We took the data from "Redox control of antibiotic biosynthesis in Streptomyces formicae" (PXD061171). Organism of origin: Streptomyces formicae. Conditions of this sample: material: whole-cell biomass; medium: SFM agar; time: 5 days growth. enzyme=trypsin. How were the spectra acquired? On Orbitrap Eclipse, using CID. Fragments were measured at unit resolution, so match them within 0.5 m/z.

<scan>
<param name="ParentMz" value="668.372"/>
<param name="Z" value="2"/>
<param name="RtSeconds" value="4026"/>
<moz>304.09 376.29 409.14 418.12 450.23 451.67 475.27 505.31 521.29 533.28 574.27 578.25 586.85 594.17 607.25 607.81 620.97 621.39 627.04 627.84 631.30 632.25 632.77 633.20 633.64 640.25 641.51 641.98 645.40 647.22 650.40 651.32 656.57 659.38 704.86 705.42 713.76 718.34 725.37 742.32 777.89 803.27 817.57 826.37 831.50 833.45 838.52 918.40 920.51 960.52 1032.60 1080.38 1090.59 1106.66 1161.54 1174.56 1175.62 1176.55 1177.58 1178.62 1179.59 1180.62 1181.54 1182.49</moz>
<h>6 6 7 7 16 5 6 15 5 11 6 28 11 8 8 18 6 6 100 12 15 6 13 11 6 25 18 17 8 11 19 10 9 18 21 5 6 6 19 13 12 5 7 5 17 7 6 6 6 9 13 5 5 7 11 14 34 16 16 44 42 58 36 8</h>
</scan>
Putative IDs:
* (+304.21)-AEWAASLGAR - very high, 99%
Formula: C53[13C]7H95N15[15N]2O17 | Calculated mass: 1334.7267 Da | Bonds covered: 8 of 9 | Protein match: Transcriptional regulator, MarR family (KY5_3610, A0A291QAQ1) | Location: 140-149 | Taxon: Streptomyces formicae | Observed mass: 1334.729 Da | Residues the ladder does not order: L7-G8
Interpreted peaks: y6 = 574.27, y7 = 645.40, y8 = 831.50, y9 = 960.52, b1 = 376.29, b2 = 505.31, b5 = 833.45, b6 = 920.51, b8 = 1090.59, b9 = 1161.54, prec-H2O 2+ = 659.38